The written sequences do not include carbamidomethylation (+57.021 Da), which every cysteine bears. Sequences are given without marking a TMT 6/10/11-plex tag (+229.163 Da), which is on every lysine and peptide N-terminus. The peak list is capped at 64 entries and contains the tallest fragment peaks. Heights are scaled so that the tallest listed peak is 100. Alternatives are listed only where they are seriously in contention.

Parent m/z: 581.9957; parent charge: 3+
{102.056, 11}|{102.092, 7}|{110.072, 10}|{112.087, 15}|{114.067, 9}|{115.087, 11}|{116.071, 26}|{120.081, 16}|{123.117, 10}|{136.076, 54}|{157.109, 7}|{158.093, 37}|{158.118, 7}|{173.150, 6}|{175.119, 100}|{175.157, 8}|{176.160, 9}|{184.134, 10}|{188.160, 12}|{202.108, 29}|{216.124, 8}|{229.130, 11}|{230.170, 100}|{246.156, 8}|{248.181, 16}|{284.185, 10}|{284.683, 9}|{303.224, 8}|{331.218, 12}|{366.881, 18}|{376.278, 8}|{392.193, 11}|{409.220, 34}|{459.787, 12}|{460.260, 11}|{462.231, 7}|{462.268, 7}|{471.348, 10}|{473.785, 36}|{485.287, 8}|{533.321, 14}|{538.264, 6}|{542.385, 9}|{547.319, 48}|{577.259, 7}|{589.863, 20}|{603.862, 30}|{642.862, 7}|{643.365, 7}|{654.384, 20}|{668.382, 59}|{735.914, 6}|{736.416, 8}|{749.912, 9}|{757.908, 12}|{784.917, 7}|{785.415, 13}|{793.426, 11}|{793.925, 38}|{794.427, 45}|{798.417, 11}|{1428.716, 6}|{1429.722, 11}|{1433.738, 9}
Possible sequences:
1. TEKEFLEYAR - confident
Matched intensity: 56%
Bond coverage: 8 of 9
Order taken from the database: K3-E4
Peak annotations:
{102.056, 11} [imm(E)]|{102.092, 7} [n/a]|{110.072, 10} [n/a]|{112.087, 15} [imm(R-NH3)]|{114.067, 9} [n/a]|{115.087, 11} [n/a]|{116.071, 26} [n/a]|{120.081, 16} [imm(F)]|{123.117, 10} [n/a]|{136.076, 54} [imm(Y)]|{157.109, 7} [y1-H2O]|{158.093, 37} [y1-NH3]|{158.118, 7} [n/a]|{173.150, 6} [n/a]|{175.119, 100} [y1]|{175.157, 8} [n/a]|{176.160, 9} [n/a]|{184.134, 10} [n/a]|{188.160, 12} [n/a]|{202.108, 29} [n/a]|{216.124, 8} [n/a]|{229.130, 11} [y2-NH3]|{230.170, 100} [cleaved tag]|{246.156, 8} [y2]|{248.181, 16} [n/a]|{284.185, 10} [n/a]|{284.683, 9} [n/a]|{303.224, 8} [a1]|{331.218, 12} [b1]|{366.881, 18} [n/a]|{376.278, 8} [n/a]|{392.193, 11} [y3-NH3]|{409.220, 34} [y3]|{459.787, 12} [n/a]|{460.260, 11} [b2]|{462.231, 7} [n/a]|{462.268, 7} [n/a]|{471.348, 10} [n/a]|{473.785, 36} [b4(2+)]|{485.287, 8} [n/a]|{533.321, 14} [n/a]|{538.264, 6} [y4]|{542.385, 9} [n/a]|{547.319, 48} [b5(2+)]|{577.259, 7} [n/a]|{589.863, 20} [n/a]|{603.862, 30} [b6(2+)]|{642.862, 7} [y8(2+)]|{643.365, 7} [y8(2+) iso1]|{654.384, 20} [n/a]|{668.382, 59} [b7(2+)]|{735.914, 6} [n/a]|{736.416, 8} [n/a]|{749.912, 9} [b8(2+)]|{757.908, 12} [n/a]|{784.917, 7} [n/a]|{785.415, 13} [n/a]|{793.426, 11} [n/a]|{793.925, 38} [n/a]|{794.427, 45} [n/a]|{798.417, 11} [y6]|{1428.716, 6} [n/a]|{1429.722, 11} [n/a]|{1433.738, 9} [n/a]

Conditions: Organism: Mus musculus. Experimental condition: strain: C57BL/6 background; material: tibialis anterior muscle; health: mixed: healthy and Duchenne muscular dystrophy models; time: 16 weeks of age; multiplexed genotypes: wild type, mdx, mdx52 (3 mice each); fraction: IEF fraction 67. The protein sample was treated with trypsin for digestion. Fragmentation by HCD; spectra measured on Q Exactive.